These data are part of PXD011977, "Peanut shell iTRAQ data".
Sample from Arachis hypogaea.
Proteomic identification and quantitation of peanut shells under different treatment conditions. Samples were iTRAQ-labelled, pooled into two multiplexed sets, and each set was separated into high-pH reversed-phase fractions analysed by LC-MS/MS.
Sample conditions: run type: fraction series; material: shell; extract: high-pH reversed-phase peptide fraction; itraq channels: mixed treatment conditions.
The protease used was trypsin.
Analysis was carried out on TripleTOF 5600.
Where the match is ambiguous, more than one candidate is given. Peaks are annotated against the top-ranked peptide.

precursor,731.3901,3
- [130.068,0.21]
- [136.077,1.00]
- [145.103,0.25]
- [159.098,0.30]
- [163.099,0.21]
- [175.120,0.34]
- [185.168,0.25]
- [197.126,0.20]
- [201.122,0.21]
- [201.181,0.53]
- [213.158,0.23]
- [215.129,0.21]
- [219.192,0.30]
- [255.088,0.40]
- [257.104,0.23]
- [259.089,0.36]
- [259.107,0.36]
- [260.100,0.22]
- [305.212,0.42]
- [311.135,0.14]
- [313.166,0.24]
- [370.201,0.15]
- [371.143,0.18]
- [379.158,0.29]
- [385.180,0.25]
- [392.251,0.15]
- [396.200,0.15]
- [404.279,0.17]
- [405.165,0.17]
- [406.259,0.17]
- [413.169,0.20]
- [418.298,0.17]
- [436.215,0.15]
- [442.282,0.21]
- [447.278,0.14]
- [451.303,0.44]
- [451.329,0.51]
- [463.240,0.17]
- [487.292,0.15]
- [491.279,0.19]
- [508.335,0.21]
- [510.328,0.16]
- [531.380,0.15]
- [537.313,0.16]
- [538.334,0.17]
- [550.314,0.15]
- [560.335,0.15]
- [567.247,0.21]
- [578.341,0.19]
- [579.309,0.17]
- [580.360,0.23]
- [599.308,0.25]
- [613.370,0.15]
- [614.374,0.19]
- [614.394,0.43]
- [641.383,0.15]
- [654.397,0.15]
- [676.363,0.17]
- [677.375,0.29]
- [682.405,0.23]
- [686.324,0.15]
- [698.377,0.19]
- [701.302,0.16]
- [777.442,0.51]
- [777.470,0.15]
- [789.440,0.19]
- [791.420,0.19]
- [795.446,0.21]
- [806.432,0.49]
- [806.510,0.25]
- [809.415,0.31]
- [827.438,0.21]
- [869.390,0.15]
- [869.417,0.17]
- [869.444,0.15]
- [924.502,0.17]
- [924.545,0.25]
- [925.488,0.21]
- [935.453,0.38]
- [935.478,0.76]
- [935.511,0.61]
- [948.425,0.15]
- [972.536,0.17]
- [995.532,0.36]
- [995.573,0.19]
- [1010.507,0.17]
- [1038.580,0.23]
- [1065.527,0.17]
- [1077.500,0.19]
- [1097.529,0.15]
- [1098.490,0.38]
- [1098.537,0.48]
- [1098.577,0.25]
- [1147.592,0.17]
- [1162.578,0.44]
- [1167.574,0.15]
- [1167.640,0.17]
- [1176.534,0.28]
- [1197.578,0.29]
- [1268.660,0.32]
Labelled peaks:
  614.374 y2
  777.442 y3
  924.502 y4
  995.532 y5
  392.251 b1
  806.432 b4
  935.478 b5
  1098.537 b6
  1268.660 b8
  136.077 imm(Y)
  305.212 intact tag
Putative peptide: [iTRAQ8plex]-SWVEEYVAFYYK[iTRAQ8plex]
How sure: high, 99%
Elemental formula: C93[13C]14H150N20[15N]2O27
Bond coverage: 8 of 11
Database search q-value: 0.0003
Species: Arachis hypogaea
Neutral mass: 2191.148 Da
Order taken from the database: W2-E4, Y11-K12